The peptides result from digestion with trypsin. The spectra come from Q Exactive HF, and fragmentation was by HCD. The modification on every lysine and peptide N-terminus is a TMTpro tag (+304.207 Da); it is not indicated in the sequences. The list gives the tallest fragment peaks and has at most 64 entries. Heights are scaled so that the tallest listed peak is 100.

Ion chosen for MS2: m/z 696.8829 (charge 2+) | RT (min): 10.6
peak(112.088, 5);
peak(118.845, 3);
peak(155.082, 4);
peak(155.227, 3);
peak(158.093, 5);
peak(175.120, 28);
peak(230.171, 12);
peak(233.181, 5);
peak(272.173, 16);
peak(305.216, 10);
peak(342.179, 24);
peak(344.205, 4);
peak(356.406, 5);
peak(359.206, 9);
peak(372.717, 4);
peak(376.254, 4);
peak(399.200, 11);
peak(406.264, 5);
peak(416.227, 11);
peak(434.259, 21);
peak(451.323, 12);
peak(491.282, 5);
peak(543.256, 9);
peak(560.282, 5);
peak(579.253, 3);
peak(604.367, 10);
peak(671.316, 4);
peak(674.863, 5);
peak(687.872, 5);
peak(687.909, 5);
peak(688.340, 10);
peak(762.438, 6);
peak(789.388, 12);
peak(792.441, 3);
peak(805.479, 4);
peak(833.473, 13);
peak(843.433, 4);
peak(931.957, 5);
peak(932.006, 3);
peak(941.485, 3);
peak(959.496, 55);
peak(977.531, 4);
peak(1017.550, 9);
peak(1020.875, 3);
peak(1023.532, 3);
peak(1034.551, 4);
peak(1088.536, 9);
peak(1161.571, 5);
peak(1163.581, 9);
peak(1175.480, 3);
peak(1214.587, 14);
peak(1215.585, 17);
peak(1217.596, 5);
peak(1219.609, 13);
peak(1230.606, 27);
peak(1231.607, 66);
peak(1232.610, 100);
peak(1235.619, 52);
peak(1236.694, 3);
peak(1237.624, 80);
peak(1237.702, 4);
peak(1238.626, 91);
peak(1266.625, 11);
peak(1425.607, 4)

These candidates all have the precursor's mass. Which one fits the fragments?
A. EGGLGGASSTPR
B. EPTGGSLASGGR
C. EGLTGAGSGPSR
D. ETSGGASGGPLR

EGLTGAGSGPSR, labeled C.

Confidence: highly likely, 90%
Peak assignments: y1 (175.120); y3 (359.206); y4 (416.227); y6 (560.282); y8 (688.340); y9 (789.388); y11 (959.496); b1 (434.259); b2 (491.282); b3 (604.367); b5 (762.438); b6 (833.473); b8 (977.531); b9 (1034.551); y1-NH3 (158.093); y3-NH3 (342.179); y4-NH3 (399.200); y6-NH3 (543.256); y8-NH3 (671.316); y11-H2O (941.485); a1 (406.264); a6 (805.479); parent-H2O^2+ (687.872); immonium R-NH3 (112.088); intact tag (305.216)